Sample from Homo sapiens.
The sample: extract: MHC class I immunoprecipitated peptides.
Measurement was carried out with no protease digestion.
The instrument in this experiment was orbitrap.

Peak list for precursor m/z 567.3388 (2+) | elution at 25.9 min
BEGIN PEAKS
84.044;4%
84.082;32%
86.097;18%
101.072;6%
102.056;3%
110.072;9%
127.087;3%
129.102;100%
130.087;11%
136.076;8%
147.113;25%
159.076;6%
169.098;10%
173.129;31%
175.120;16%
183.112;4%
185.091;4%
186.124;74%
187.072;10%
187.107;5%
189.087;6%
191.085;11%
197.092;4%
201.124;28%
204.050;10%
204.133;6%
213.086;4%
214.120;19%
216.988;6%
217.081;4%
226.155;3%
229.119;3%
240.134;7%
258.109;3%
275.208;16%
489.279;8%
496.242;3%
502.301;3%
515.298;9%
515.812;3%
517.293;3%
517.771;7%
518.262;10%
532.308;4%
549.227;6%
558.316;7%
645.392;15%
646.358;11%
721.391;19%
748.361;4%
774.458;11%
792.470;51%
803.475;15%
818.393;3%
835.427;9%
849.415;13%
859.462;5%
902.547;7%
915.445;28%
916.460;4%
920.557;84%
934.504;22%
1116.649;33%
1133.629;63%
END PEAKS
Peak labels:
84.044  Imm-E-H2O
84.082  Imm-K-NH3
86.097  Imm-L/I
101.072  Imm-Q
102.056  Imm-E
129.102  y1-H2O
130.087  y1-NH3
147.113  y1
186.124  a2
197.092  b2-NH3
214.120  b2
275.208  y2
489.279  b4
518.262  internal FIQE
532.308  y4
645.392  y5
774.458  y6-H2O
792.470  y6
859.462  b7
902.547  y7-H2O
920.557  y7
Candidate peptides:
1. NVKFIQEKK, probability 99%
Chemical formula: C52H88N14O14
Precursor error: +2.3 ppm
Intensity explained: 52%
Order taken from the database: N1-V2, Q6-E7
Likely co-fragmented peptide: TVVNPKYEGK, 2+, precursor 567.81. Ions: b2 201.124, y2 204.133, y4 496.242, y6 721.391, y7 835.427, y8 934.504